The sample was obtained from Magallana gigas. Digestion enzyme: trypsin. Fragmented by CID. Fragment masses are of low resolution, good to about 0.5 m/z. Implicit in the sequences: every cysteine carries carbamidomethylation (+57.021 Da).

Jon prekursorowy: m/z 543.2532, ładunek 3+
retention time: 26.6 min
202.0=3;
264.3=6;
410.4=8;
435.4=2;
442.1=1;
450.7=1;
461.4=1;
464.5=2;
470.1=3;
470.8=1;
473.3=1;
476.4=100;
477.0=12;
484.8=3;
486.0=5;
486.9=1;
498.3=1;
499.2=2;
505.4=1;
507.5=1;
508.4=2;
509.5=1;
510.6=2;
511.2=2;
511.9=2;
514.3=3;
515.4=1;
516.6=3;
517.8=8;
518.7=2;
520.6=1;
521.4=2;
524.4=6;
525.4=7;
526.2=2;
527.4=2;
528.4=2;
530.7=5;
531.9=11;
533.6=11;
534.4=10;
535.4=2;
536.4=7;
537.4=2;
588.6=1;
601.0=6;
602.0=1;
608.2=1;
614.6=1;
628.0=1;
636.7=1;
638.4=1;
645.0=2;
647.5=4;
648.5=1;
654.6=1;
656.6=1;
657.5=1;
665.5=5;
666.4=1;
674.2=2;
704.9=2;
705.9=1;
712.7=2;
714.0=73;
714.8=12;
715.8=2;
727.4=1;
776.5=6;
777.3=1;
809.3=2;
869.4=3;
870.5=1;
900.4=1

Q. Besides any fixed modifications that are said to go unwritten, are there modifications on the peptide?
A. No, nothing to report.

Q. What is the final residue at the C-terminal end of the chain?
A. Arginine [R].

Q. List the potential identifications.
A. {"SNPEEHDYEVRPR": "99%"}

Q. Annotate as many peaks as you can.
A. y4++ (264.3); y6++ (410.4); y8++ (536.4); y10++ (665.5); y11++ (714.0); y11+++ (476.4); b2+ (202.0)

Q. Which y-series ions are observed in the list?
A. y4, y6, y8, y10 and y11.